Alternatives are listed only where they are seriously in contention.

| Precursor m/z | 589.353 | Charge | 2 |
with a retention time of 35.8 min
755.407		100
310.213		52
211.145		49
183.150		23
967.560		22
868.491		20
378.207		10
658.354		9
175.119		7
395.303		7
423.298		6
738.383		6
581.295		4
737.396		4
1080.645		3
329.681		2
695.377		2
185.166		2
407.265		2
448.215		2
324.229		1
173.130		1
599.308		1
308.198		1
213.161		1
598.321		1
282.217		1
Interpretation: PLVIPPIASDR, probability 99%
Mods: none
Theoretical neutral mass: 1176.6867 Da
Share of listed intensity explained: 98%
Backbone bonds with an ion: 7 of 10
Protein's organism: Homo sapiens
Measured neutral mass: 1176.691 Da
Residues whose order the peaks leave open: P6-I7, A8-D10
Fragment assignments:
y_1: 175.12
a_2: 183.15
int(LV-28): 185.17
b_2: 211.15
int(LV): 213.16
a_3: 282.22
int(IPP): 308.20
b_3: 310.21
y_6(2+): 329.68
y_7(2+): 378.21
a_4: 395.30
int(VIPP): 407.27
b_4: 423.30
y_4: 448.22
int(PPIASD): 581.30
y_6: 658.35
y_7-18: 737.40
y_7-17: 738.38
y_7: 755.41
y_8: 868.49
y_9: 967.56
y_10: 1080.65

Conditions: The sample comes from Homo sapiens. enzyme=trypsin. Fragmentation by HCD.